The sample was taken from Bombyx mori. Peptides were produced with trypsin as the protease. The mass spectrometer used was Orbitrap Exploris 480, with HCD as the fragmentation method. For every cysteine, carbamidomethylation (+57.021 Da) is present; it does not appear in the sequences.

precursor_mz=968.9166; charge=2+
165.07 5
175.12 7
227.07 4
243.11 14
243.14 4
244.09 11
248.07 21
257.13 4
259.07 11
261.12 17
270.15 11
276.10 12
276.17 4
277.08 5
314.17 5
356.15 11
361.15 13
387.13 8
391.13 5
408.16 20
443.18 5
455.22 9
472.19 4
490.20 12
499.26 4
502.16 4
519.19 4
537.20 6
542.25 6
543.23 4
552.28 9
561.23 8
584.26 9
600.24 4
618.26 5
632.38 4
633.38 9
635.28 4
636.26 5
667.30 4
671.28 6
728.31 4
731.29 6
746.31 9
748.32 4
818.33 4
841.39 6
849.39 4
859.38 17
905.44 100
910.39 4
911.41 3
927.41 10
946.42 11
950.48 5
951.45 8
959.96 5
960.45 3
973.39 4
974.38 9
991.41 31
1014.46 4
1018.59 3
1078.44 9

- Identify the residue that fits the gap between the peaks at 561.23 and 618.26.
  Taking the difference yields 57.03, in agreement with glycine (G), residue mass 57.02.

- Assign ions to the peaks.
  y2+ +QN	261.12
y3+ +M[Oxidation]	408.16
y4+ +E	537.20
y5+ +V	636.26
y8+ +PEE	991.41
y9+ +S	1078.44
b2+ +SC	248.07
b3+ +L	361.15
b4+ +E	490.20
b5+ +A	561.23
b6+ +G	618.26
b7+ +Q	746.31
y2-H2O+	243.11
y2-NH3+	244.09
y3-NH3+	391.13
y4-H2O+	519.19
y8-CH4SO+	927.41
y8-H2O+	973.39
y8-NH3+	974.38
b4-H2O+	472.19
b5-H2O+	543.23
b6-H2O+	600.24
b7-H2O+	728.31
b8-H2O+	841.39
int(LE)	243.14
int(AGQ)	257.13
int(EM[Oxidation]-H2O)	259.07
int(M[Oxidation]Q)	276.10
int(EM[Oxidation])	277.08
int(LEA)	314.17
int(PEE)	356.15
int(SPEE)	443.18
int(PEEV)	455.22
int(PEEVE)	584.26
int(PEEVEM[Oxidation])	731.29

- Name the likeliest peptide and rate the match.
  * SCLEAGQLSPEEVEM[Oxidation]QN [0.99]

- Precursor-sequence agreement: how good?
  The calculated m/z is 968.9168, so the error is -0.2 ppm.

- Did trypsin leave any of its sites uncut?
  No.

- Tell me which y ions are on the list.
  y2, y3, y4, y5, y8 and y9.

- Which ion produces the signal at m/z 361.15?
  m/z 361.15, ion b3+, the first 3 residues (SCL), charge 1+.